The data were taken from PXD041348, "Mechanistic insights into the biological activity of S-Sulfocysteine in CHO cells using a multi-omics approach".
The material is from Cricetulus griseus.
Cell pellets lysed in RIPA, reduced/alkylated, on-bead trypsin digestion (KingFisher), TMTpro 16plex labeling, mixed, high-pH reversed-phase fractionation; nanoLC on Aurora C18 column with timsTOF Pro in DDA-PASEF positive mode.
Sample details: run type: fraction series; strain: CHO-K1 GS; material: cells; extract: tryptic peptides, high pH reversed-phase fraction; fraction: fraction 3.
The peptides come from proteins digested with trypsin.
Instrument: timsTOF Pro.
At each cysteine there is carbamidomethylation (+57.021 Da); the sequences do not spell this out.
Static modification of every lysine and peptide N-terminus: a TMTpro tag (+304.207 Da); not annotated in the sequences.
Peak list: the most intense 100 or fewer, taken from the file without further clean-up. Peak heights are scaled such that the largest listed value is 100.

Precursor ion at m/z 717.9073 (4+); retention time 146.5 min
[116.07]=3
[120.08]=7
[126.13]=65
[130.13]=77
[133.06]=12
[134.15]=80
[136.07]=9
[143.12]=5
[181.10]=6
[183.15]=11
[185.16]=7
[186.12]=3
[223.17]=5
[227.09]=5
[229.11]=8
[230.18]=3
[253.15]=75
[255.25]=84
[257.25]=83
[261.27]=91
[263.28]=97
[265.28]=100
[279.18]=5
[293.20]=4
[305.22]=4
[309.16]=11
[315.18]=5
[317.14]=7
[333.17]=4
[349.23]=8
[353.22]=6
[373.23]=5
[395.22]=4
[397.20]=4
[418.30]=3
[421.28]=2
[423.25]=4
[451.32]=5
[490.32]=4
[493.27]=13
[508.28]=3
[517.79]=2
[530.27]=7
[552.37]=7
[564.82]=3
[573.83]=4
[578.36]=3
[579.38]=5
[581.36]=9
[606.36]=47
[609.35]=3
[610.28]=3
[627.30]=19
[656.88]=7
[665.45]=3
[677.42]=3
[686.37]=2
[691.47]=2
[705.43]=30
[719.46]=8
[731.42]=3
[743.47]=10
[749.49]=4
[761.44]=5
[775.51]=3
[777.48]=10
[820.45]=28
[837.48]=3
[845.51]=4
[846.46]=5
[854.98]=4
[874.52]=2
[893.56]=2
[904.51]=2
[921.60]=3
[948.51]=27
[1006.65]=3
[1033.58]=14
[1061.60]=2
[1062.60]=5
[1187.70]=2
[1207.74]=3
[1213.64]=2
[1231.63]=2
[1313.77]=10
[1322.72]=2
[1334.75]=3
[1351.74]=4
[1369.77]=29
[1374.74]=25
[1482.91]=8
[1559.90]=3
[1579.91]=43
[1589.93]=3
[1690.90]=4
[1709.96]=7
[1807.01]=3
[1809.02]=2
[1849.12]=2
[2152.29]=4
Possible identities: {"MGLVDQLVEPLGPGVKPPEER": "secure, 99%"}
Modified residues: only the fixed ones
Chemical formula: C116[13C]14H216N28[15N]4O37S
Calculated mass: 2867.6076 Da
Taxon: Cricetulus griseus
Observed mass: 2867.600 Da
Peak labels:
627.30	y_5
656.88	y_9 2+
1369.77	y_10
1579.91	y_12
854.98	y_13 2+
904.51	y_14 2+
493.27	b_2
606.36	b_3
705.43	b_4
820.45	b_5
948.51	b_6
1061.60	b_7
610.28	y_5-NH3
846.46	y_13-NH3 2+
578.36	a_3
397.20	int(EPLG)
305.22	cleaved tag
126.13	tag reporter
130.13	tag reporter
134.15	tag reporter